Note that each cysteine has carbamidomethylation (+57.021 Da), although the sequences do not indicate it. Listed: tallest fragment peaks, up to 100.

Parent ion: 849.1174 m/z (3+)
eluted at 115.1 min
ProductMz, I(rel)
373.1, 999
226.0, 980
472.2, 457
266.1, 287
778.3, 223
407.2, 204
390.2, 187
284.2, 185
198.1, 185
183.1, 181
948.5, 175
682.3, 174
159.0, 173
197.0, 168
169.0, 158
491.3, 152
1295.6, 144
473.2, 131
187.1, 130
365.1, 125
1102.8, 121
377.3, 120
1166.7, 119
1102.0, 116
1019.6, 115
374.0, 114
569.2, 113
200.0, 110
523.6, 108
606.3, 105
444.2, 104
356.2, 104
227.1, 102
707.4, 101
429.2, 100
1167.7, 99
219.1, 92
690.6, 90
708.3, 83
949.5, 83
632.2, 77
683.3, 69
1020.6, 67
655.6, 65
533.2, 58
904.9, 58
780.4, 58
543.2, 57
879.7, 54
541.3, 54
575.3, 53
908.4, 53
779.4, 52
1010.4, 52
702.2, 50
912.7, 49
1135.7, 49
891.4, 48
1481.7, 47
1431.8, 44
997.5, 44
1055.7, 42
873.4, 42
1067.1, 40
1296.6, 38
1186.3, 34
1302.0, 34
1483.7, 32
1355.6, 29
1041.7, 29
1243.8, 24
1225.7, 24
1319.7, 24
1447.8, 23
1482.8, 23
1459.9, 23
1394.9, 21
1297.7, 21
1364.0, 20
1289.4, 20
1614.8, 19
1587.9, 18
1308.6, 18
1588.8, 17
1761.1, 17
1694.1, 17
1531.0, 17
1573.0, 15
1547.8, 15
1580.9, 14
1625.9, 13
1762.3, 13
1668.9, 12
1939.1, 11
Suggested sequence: (+26)-AQFVPLPVSVSVEFAVAATDCIAK
P(correct): 90%
Error: +0.2 ppm
Explained intensity: 56%
Source protein: Alpha-2-HS-glycoprotein (AHSG, P12763)
Residues: 188-211
Organism: Bos taurus
Stretches of unproven order: A1-Q2, P7-V10, V16-A17, C21-K24
Peak assignments:
491.3  y_4
606.3  y_5
707.4  y_6
778.3  y_7
948.5  y_9
1019.6  y_10
1166.7  y_11
1295.6  y_12
1394.9  y_13
1481.7  y_14
226.0  b_2
373.1  b_3
187.1  b_3 2+
472.2  b_4
569.2  b_5
682.3  b_6
690.6  b_13 2+
200.0  y_2-H2O
356.2  b_3-NH3
198.1  a_2
444.2  a_4
541.3  a_5
374.0  b_3 iso1
473.2  b_4 iso1
683.3  b_6 iso1
949.5  y_9 iso1
1020.6  y_10 iso1
1167.7  y_11 iso1
1296.6  y_12 iso1
1482.8  y_14 iso1

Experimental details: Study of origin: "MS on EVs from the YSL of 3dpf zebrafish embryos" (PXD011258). Material from Danio rerio was analysed. The sample was digested using trypsin. Instrument: LTQ Orbitrap, HCD. Fragment tolerance: 0.5 m/z.